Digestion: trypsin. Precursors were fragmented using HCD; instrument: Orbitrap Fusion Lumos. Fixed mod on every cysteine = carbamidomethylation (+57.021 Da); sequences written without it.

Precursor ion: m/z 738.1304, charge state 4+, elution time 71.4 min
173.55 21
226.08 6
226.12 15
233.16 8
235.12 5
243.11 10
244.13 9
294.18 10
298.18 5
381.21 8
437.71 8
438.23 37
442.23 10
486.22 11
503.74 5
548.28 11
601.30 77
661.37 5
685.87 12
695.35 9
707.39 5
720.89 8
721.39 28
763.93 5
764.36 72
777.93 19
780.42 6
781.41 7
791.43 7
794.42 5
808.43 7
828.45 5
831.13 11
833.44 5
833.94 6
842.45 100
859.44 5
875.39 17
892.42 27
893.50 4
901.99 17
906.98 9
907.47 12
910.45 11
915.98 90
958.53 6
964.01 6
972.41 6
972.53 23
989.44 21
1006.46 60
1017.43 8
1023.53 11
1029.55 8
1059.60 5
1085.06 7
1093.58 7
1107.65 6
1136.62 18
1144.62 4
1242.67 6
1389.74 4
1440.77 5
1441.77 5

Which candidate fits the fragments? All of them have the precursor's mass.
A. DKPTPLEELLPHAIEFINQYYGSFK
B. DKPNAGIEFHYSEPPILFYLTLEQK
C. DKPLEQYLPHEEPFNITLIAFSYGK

Candidate A. Matched b and y ions: 23 for A, 1 for B and 2 for C.

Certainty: almost certain
Peak assignments:
226.12  b2-H2O
235.12  PH internal
243.11  NQ internal
244.13  b2
294.18  y2
381.21  y3
437.71  y7-H2O++
438.23  y4
442.23  b4
503.74  y8++
548.28  PHAIE internal
601.30  y5
685.87  b12++
695.35  PHAIEF internal
721.39  b13++
764.36  y6
777.93  b14++
781.41  b7
833.44  b15-H2O++
833.94  b15-NH3++
842.45  b15++
875.39  y7-NH3
892.42  y7
906.98  b16-H2O++
907.47  b16-NH3++
910.45  b8
915.98  b16++
964.01  b17-NH3++
972.53  b17++
989.44  y8-NH3
1006.46  y8
1023.53  b9
1029.55  b18++
1093.58  b19++
1136.62  b10
1441.77  b13